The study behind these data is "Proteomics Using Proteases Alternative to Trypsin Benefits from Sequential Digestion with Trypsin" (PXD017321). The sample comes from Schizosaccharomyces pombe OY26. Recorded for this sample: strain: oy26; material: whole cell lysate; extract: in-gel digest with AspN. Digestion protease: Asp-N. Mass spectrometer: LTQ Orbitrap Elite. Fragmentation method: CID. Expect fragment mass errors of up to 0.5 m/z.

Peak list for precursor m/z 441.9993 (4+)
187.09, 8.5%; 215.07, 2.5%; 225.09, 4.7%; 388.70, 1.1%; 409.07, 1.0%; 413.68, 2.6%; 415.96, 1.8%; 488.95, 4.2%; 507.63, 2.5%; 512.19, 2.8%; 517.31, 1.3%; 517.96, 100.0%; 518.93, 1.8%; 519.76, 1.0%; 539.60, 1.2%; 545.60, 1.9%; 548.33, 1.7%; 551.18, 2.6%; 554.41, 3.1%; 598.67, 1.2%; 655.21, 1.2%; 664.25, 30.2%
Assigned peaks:
mz,ion
664.25,y11++
488.95,y12+++
517.96,y13+++
215.07,b2
187.09,a2
Suggested sequence: DVSHPSEKGWRKLLL
Estimated confidence: highly likely
Formula: C80H129N23O22
Monoisotopic mass: 1763.9683 Da
Precursor error: -0.1 ppm
Bond coverage: 3 of 14
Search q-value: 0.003
Protein's organism: Schizosaccharomyces pombe
Measured neutral mass: 1763.968 Da
Residues the ladder does not order: D1-V2, P5-L15